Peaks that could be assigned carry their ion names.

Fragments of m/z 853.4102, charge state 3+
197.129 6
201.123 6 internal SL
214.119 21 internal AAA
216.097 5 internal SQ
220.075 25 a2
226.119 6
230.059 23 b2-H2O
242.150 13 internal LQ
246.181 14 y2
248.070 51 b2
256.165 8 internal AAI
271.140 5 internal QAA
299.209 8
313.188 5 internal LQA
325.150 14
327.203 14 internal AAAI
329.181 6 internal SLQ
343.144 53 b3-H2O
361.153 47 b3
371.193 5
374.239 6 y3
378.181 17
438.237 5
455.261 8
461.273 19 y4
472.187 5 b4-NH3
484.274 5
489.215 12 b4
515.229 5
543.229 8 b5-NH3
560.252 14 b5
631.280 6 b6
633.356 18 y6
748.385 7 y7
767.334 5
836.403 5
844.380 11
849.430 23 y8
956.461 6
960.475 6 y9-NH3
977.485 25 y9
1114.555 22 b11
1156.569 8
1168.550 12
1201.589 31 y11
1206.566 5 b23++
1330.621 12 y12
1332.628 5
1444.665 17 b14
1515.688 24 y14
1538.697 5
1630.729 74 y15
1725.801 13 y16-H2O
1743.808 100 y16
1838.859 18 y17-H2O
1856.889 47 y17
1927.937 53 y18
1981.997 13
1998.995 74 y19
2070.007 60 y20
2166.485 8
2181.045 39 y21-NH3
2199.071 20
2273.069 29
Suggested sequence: C(cam)SLQAAAILDANESHQTDTASQVK, probability 0.99
PTMs: carbamidomethylation on C1; Molecular formula: C104H172N32O41S; Calculated monoisotopic mass: 2557.2078 Da; Matched intensity: 83%; Backbone bonds with an ion: 21 of 23; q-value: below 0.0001; Source protein: Signal recognition particle subunit SRP68 (Srp68, A0A8I6G2B2); Organism: Rattus norvegicus

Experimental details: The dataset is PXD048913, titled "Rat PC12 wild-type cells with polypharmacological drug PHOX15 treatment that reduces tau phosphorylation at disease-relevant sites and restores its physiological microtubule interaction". Species of origin: Rattus norvegicus. Enzyme used for proteolysis: trypsin. Data acquired on Q Exactive.